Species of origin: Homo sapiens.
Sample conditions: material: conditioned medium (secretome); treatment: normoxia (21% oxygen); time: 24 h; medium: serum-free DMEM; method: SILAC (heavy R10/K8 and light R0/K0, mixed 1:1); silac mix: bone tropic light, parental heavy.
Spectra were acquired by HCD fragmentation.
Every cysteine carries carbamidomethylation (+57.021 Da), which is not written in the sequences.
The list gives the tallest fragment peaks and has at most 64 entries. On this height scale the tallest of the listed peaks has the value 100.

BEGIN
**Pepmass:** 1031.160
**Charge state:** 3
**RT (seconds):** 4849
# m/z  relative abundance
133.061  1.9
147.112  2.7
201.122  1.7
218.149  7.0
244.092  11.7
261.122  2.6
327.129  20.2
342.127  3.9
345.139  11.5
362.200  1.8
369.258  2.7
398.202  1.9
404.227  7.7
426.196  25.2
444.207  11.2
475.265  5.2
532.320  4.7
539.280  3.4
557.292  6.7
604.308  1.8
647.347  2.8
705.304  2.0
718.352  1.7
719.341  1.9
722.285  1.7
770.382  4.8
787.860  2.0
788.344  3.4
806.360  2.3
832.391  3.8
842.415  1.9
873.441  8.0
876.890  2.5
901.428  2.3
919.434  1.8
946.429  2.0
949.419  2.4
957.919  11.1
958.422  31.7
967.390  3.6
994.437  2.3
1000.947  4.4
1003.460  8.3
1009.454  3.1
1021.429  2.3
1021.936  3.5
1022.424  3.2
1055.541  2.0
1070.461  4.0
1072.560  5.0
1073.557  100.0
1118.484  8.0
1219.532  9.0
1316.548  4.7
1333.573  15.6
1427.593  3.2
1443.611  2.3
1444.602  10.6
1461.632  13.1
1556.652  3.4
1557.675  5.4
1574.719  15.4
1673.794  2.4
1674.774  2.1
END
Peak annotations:
1333.573 y12+
1574.719 y14+
1461.632 y13+
244.092 internal AGD
1444.602 y13-NH3+
1219.532 y11+
1003.460 y9+
1118.484 y10+
404.227 y3+
218.149 y2+
1557.675 y14-NH3+
475.265 y4+
1316.548 y12-NH3+
832.391 y7+
147.112 y1+
1673.794 y15+
1443.611 y13-H2O+
946.429 y8+
787.860 y14++
604.308 y5+
718.352 y6+
201.122 y2-NH3+
What it could be:
* AENAGDVAFVKDVTVLQNTDGNNNEAWAK at M+1 (leaning)
* AEN[+0.9840]AGDVAFVKDVTVLQNTDGNNNEAWAK (doubtful)
Deamidation and a 13C precursor both add about 1 Da.
From protein: Lactotransferrin (LTF, P02788)